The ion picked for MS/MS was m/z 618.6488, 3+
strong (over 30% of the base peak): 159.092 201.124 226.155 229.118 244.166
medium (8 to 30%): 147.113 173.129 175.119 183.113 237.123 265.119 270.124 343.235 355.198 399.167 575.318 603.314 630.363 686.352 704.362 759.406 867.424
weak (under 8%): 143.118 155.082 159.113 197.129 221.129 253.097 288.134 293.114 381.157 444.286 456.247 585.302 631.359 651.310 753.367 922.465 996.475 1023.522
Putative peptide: VEPKETFTYEWTVPK, 0.99
PTMs: none
Formula: C88H128N18O26
Mass error: -0.1 ppm
Matched intensity: 76%
Bond coverage: 9 of 14
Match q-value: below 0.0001
Protein: Ceruloplasmin (CP, F6PQ46)
Protein positions: 508-522
Order not shown by the fragments: V1-E2, P3-F7
Peak labels: 244.166 [y2], 201.124 [a2], 226.155 [y2-H2O], 159.092 [immonium W], 229.118 [b2], 147.113 [y1], 630.363 [y5], 704.362 [internal PKETFT], 759.406 [y6], 355.198 [internal EPK], 237.123 [internal TY-CO], 265.119 [internal TY], 343.235 [y3], 270.124 [internal WT-H2O], 603.314 [internal PKETF], 444.286 [y4], 293.114 [internal YE], 922.465 [y7], 456.247 [internal PKET], 288.134 [internal WT], 197.129 [internal VP], 1023.522 [y8]

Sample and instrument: The biological material was derived from Equus caballus. The proteins underwent trypsin digestion. The data were collected using HCD fragmentation.